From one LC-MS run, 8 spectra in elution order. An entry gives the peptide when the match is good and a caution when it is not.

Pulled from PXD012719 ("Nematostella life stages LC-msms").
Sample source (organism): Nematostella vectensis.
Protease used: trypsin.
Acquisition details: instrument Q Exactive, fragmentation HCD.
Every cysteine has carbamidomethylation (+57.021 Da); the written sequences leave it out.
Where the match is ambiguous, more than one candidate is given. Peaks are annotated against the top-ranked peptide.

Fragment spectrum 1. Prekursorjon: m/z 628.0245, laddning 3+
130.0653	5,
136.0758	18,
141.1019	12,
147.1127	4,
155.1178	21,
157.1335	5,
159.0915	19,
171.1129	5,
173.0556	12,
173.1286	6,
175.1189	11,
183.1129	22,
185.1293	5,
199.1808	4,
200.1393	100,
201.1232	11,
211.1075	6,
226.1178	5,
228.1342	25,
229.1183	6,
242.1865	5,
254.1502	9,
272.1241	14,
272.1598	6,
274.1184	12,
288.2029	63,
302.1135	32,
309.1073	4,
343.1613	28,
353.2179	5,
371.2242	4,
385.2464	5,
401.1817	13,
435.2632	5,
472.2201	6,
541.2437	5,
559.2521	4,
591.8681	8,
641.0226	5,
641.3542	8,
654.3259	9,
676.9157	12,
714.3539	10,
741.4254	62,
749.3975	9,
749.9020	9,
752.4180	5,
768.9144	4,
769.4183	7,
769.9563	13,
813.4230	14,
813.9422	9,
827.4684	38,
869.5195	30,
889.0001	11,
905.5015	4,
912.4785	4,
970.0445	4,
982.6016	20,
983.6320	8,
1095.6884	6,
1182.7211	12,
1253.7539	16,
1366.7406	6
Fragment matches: immonium W = 159.0915, int. VA = 171.1129, int. SL-CO = 173.1286, y(1) = 175.1189, int. SL-H2O = 183.1129, a(2) = 200.1393, int. SL = 201.1232, b(2)-NH3 = 211.1075, b(2) = 228.1342, int. ID = 229.1183, int. IK = 242.1865, int. ASL-H2O = 254.1502, int. ASL = 272.1598, int. DW-CO = 274.1184, y(2) = 288.2029, int. DW = 302.1135, b(3) = 343.1613, int. ASLI = 385.2464, int. DWV = 401.1817, y(7)++ = 435.2632, int. DWVA = 472.2201, y(10)++ = 591.8681, y(12)++ = 676.9157, y(6) = 741.4254, y(13)++ = 769.9563, y(14)++ = 827.4684, y(7) = 869.5195, y(8) = 982.6016, y(9) = 1095.6884, y(10) = 1182.7211, y(11) = 1253.7539
Assignment: NIDWVASLIKPLQDLR with an M+1 precursor (very high)
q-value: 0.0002; From protein: VWFA domain-containing protein (NEMVEDRAFT_v1g245503, A7SIL2); Measured neutral mass: 1881.052 Da (M+1 peak)

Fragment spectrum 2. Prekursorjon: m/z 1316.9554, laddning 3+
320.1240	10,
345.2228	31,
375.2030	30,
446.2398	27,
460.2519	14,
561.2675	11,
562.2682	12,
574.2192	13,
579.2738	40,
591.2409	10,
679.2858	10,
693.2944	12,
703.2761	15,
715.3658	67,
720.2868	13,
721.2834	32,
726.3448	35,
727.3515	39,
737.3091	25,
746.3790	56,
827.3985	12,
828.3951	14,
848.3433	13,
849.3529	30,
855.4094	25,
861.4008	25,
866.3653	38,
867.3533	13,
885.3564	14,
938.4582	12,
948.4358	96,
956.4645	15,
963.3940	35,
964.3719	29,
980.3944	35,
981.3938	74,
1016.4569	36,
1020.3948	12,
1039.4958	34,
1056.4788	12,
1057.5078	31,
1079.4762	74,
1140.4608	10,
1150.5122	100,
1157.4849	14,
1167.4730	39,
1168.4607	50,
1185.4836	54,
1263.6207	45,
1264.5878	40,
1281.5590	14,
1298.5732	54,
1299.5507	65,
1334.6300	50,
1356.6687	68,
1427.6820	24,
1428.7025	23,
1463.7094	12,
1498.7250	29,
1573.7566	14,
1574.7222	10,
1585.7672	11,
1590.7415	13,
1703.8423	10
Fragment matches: y(3) = 345.2228, y(4) = 460.2519, y(7) = 746.3790, b(10) = 855.4094, y(8) = 861.4008, b(11)-H2O = 938.4582, y(9) = 948.4358, b(11) = 956.4645, b(12)-H2O = 1039.4958, b(12) = 1057.5078, y(10) = 1079.4762, y(11) = 1150.5122, y(13) = 1334.6300, y(15) = 1590.7415, y(16) = 1703.8423
Assignment: ATGTPAEGGLTTPVQASDQEEAMLQQALAMSDSAQDIGR with an M+3 precursor (high)
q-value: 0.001; From protein: 26S proteasome non-ATPase regulatory subunit 4 (NEMVEDRAFT_v1g236108, A7SYY2); Measured neutral mass: 3947.844 Da (M+3 peak)

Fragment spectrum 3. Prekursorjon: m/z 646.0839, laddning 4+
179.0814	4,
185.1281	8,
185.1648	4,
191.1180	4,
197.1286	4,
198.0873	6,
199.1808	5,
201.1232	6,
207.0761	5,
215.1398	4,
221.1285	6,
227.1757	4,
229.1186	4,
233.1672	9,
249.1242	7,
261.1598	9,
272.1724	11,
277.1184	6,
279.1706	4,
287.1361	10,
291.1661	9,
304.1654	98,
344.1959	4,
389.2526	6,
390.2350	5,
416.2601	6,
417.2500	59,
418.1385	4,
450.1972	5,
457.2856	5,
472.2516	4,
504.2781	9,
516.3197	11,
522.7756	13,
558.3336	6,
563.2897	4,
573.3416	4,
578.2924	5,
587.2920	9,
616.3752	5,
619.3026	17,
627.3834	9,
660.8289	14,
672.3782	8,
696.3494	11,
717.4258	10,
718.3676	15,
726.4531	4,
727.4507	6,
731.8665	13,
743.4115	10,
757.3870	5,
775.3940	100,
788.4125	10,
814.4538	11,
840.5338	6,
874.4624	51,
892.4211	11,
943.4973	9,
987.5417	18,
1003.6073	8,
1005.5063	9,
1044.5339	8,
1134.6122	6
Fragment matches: a(2) = 221.1285, b(2) = 249.1242, y(2) = 272.1724, int. ANT = 287.1361, b(3)-H2O = 344.1959, int. CQE = 418.1385, y(4) = 457.2856, y(9)++ = 472.2516, y(10)++ = 522.7756, y(5) = 558.3336, y(11)-H2O++ = 578.2924, y(11)++ = 587.2920, y(12)++ = 660.8289, y(6) = 672.3782, y(13)++ = 696.3494, y(14)++ = 731.8665, y(7) = 743.4115, y(15)++ = 788.4125, y(8) = 814.4538, b(7) = 892.4211, y(9) = 943.4973, b(8) = 1005.5063, y(10) = 1044.5339
Assignment: FTLLCQELLAAFETEAANTGKPR with an M+1 precursor (very high)
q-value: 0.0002; From protein: GH18 domain-containing protein (NEMVEDRAFT_v1g98290, A7RYX1); Measured neutral mass: 2580.306 Da (M+1 peak)

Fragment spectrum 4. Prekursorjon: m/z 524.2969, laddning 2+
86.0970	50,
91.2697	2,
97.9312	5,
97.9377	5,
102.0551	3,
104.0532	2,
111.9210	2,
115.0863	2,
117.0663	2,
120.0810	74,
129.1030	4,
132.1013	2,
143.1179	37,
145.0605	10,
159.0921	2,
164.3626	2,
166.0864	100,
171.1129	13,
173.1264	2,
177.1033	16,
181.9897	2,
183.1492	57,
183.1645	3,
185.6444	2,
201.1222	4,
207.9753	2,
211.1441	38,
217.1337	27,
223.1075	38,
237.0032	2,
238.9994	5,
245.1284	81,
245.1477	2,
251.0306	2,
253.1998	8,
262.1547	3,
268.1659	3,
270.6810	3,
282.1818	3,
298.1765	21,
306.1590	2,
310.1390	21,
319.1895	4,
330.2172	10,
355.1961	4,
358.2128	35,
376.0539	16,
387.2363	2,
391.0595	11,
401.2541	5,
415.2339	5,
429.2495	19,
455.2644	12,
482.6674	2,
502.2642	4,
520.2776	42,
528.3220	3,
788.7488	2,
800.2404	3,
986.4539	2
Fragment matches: immonium L/I = 86.0970, int. SG-CO = 117.0663, immonium F = 120.0810, a(2) = 143.1179, int. SG = 145.0605, y(1) = 166.0864, b(2) = 171.1129, int. IP-CO = 183.1492, int. IS = 201.1222, int. IP = 211.1441, int. PF-CO = 217.1337, y(2) = 223.1075, int. PF = 245.1284, b(3) = 268.1659, int. PIS = 298.1765, y(3) = 310.1390, int. PISG = 355.1961, int. PFI = 358.2128, a(4) = 387.2363, b(4) = 415.2339, int. PFIP = 455.2644, y(5)-H2O = 502.2642, y(5) = 520.2776, b(5) = 528.3220
Assignment: AVPFIPISGF (very high)
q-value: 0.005; Measured neutral mass: 1046.579 Da

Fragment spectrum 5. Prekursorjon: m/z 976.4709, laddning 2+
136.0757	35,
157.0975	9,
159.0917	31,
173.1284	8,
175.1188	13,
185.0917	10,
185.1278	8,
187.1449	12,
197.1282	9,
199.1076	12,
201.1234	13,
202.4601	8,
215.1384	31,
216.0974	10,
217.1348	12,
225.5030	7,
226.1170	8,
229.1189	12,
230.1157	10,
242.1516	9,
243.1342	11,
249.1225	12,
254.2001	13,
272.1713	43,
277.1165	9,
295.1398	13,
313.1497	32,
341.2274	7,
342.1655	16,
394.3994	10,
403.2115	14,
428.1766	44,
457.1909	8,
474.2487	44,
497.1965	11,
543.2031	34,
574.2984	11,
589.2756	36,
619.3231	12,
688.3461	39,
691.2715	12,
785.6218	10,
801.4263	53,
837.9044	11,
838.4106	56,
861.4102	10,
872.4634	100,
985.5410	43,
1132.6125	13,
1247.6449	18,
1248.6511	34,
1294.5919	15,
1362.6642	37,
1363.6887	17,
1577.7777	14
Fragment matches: int. PS-CO = 157.0975, y(1) = 175.1188, int. PS = 185.0917, int. LA = 185.1278, int. SQ = 216.0974, a(2) = 249.1225, y(2) = 272.1713, b(2) = 277.1165, int. PSQ-H2O = 295.1398, int. PSQ = 313.1497, y(3) = 403.2115, int. PSQD = 428.1766, y(4) = 474.2487, int. PSQDD = 543.2031, y(5) = 589.2756, y(6) = 688.3461, y(7) = 801.4263, y(15)++ = 837.9044, y(15)++ isotope = 838.4106, y(8) = 872.4634, y(9) = 985.5410, y(10) = 1132.6125, y(11) = 1247.6449, y(11) isotope = 1248.6511, b(12) = 1362.6642
Assignment: EFPSQDDFLALVDAMPR with an M+1 precursor (very high)
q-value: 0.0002; From protein: VWFA domain-containing protein (NEMVEDRAFT_v1g207953, A7S7E3); Measured neutral mass: 1950.927 Da (M+1 peak)

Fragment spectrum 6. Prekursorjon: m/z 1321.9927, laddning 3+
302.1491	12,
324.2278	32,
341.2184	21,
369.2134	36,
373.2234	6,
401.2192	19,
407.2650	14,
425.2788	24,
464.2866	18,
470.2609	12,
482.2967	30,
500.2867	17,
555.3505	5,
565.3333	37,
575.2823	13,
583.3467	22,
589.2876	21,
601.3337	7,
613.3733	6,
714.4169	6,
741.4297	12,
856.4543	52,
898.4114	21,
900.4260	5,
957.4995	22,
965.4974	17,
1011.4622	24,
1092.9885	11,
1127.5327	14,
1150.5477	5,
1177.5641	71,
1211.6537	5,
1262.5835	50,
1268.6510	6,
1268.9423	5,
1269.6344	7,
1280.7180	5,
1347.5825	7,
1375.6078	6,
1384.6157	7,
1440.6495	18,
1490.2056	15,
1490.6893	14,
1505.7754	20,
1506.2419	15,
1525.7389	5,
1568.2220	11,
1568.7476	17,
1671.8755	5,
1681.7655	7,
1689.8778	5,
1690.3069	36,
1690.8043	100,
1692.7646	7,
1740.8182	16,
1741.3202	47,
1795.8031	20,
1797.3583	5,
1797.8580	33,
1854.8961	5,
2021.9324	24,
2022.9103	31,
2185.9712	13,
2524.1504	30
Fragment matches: int. PFG = 302.1491, int. PII = 324.2278, a(4) = 341.2184, b(4) = 369.2134, int. PFGV = 401.2192, int. TPII = 425.2788, b(5)-H2O = 464.2866, b(5) = 482.2967, int. PFGVV = 500.2867, a(6) = 555.3505, b(6)-H2O = 565.3333, y(5) = 575.2823, b(6) = 583.3467, y(10)++ = 589.2876, int. PFGVVL = 613.3733, y(15)++ = 898.4114, y(8) = 965.4974, y(17)++ = 1011.4622, y(18)++ = 1092.9885, y(10) = 1177.5641, y(21)++ = 1262.5835, y(23)-NH3++ = 1375.6078, y(24)++ = 1440.6495, y(25)++ = 1490.2056, y(27)++ = 1568.2220, b(28)-NH3++ = 1568.7476, y(14)-NH3 = 1681.7655, y(29)++ = 1690.3069, y(29)++ isotope = 1690.8043, y(30)++ = 1740.8182, y(30)++ isotope = 1741.3202, y(15) = 1795.8031, y(31)++ = 1797.3583, y(31)++ isotope = 1797.8580, y(17) = 2021.9324, y(21) = 2524.1504
Assignment: GTPIITPFGVVLQDPELYPEPQMFDPDRFSPEAMK with an M+2 precursor (moderate); alternatively GTPIITPFGVVLQ(deam)DPELYPEPQMFDPDRFSPEAMK with an M+1 precursor (very low)
Deamidation and a 13C precursor both add about 1 Da.
From protein: Uncharacterized protein (NEMVEDRAFT_v1g100737, A7S1E8); Measured neutral mass: 3962.956 Da (M+2 peak)

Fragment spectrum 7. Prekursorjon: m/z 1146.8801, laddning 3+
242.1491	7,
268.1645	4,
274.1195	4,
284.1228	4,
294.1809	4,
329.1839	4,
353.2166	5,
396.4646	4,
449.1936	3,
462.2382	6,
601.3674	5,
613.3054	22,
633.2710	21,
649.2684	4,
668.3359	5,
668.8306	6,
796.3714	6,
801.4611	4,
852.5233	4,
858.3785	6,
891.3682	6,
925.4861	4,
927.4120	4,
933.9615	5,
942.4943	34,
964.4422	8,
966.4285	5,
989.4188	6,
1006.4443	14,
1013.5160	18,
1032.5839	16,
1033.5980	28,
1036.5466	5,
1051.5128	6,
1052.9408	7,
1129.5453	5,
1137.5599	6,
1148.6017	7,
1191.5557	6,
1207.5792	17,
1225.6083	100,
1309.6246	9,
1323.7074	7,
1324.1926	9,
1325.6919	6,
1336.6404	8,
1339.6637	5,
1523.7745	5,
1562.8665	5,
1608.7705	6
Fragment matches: int. LQ = 242.1491, int. SW = 274.1195, int. PDA = 284.1228, int. TLN = 329.1839, int. YGLQ = 462.2382, y(5) = 601.3674, y(11)++ = 613.3054, int. PSWFD = 633.2710, y(12)-H2O++ = 668.3359, y(12)-NH3++ = 668.8306, b(8)-NH3 = 858.3785, y(8) = 942.4943, b(9)-NH3 = 989.4188, b(9) = 1006.4443, y(9) = 1013.5160, y(11)-H2O = 1207.5792, y(11) = 1225.6083, y(12)-NH3 = 1336.6404, y(14) = 1523.7745
Assignment: VTLNMGMQMPSWFDIYGLQPDAPEDQVNIK with an M+1 precursor (low)
Measured neutral mass: 3437.618 Da (M+1 peak)

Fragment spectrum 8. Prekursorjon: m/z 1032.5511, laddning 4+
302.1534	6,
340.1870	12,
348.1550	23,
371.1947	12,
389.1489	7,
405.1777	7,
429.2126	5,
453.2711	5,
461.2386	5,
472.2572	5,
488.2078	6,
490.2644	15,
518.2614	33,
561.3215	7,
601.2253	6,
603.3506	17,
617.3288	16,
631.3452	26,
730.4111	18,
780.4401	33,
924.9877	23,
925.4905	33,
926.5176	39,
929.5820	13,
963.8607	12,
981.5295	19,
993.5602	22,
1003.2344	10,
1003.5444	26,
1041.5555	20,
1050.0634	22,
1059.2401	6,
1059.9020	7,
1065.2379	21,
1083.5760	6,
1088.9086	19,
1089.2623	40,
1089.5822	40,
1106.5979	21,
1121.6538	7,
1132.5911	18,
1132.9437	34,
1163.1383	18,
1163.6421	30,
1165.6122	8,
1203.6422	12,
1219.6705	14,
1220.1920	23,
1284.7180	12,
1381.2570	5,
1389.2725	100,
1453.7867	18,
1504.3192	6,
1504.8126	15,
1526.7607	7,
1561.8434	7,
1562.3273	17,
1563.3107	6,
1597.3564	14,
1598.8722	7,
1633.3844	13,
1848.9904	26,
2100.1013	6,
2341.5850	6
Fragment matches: int. VMA = 302.1534, int. EPL = 340.1870, int. AEF = 348.1550, b(4) = 371.1947, int. MAAD = 389.1489, int. PLEI = 453.2711, int. IAEF = 461.2386, a(5) = 490.2644, b(5) = 518.2614, y(9)++ = 561.3215, a(6) = 603.3506, b(6) = 631.3452, b(7) = 730.4111, y(6) = 780.4401, y(15)++ = 924.9877, y(15)++ isotope = 925.4905, y(23)+++ = 926.5176, y(16)++ = 981.5295, y(8) = 993.5602, y(25)+++ = 1003.2344, b(10) = 1003.5444, y(26)+++ = 1041.5555, y(17)++ = 1050.0634, y(27)+++ = 1065.2379, y(28)+++ = 1088.9086, y(18)++ = 1106.5979, y(9) = 1121.6538, y(29)+++ = 1132.5911, y(19)++ = 1163.1383, y(19)++ isotope = 1163.6421, y(30)+++ = 1165.6122, y(20)++ = 1219.6705, y(23)++ = 1389.2725, y(24)++ = 1453.7867, y(25)++ = 1504.3192, y(25)++ isotope = 1504.8126, y(26)++ = 1561.8434, y(27)++ = 1597.3564, y(15) = 1848.9904
Assignment: GIAEFIVMAADTEPLEILLHLPLLCEDKNVPYVFVR with an M+2 precursor (very high)
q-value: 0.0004; From protein: Ribosomal protein eL8/eL30/eS12/Gadd45 domain-containing protein (NEMVEDRAFT_v1g170685, A7SHG4); Measured neutral mass: 4126.175 Da (M+2 peak)